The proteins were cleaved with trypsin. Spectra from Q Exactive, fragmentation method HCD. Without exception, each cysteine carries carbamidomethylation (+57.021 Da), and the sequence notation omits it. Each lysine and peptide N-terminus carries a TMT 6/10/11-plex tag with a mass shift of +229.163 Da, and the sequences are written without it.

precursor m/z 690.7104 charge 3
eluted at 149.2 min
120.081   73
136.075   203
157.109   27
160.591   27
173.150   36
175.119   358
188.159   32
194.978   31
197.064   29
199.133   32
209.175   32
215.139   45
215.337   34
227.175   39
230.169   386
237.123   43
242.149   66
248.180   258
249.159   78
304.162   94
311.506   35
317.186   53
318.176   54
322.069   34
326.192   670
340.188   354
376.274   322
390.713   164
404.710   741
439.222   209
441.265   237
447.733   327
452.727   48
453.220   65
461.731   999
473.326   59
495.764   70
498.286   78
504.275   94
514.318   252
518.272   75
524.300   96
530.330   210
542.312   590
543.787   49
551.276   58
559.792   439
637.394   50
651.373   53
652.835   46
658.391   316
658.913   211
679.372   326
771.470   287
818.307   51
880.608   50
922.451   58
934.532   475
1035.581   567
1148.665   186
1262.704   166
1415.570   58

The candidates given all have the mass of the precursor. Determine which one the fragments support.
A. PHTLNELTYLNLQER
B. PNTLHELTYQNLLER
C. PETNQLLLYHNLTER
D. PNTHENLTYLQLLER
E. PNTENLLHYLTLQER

Option D.

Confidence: 0.99
Fragment annotation: 136.08 = imm(Y), 157.11 = y(1)-H2O, 175.12 = y(1), 215.14 = internal LT, 227.18 = internal LL, 230.17 = cleaved tag, 242.15 = internal LQ, 304.16 = y(2), 340.19 = b(4)^2+, 404.71 = b(5)^2+, 441.27 = b(2), 452.73 = b(6)-H2O^2+, 453.22 = b(6)-NH3^2+, 461.73 = b(6)^2+, 514.32 = a(3), 518.27 = b(7)^2+, 524.30 = b(3)-H2O, 530.33 = y(4), 542.31 = b(3), 559.79 = b(8)-H2O^2+, 651.37 = a(4), 658.39 = y(5), 679.37 = b(4), 771.47 = y(6), 922.45 = b(6), 934.53 = y(7), 1035.58 = y(8), 1148.67 = y(9), 1262.70 = y(10)